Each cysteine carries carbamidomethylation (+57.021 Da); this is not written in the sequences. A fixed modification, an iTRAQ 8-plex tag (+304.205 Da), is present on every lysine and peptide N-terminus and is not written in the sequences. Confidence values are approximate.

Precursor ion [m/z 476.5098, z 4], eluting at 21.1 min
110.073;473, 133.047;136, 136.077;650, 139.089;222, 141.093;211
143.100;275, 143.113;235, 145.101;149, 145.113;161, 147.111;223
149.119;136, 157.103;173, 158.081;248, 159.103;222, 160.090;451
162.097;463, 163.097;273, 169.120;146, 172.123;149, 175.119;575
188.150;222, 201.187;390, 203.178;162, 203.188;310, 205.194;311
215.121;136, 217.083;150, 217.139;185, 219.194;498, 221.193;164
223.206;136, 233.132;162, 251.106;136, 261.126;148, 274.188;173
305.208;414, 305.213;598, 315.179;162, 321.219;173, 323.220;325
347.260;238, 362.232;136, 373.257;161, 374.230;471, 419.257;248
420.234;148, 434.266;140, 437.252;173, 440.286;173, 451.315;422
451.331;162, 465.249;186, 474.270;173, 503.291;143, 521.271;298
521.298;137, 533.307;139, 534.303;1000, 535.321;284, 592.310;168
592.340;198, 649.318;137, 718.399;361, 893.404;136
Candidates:
- CLKDEDPYVR: 99%
Elemental formula: C69[13C]14H135N21[15N]2O25S; Share of listed intensity explained: 21%; Bond coverage: 6 of 9; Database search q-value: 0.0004; Observed mass: 1902.010 Da
Peak assignments:
175.119 → y1
274.188 → y2
437.252 → y3
534.303 → y4
893.404 → y7
465.249 → b1
136.077 → imm(Y)
305.213 → tag ion

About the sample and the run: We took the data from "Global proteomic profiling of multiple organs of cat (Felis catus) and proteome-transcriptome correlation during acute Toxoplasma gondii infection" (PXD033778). The sample was prepared from Felis catus. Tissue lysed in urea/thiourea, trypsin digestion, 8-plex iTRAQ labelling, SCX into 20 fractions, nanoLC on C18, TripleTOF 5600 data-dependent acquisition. Conditions of this sample: time: 7 days post-infection. Peptides were produced with trypsin as the protease. Instrument | TripleTOF 5600.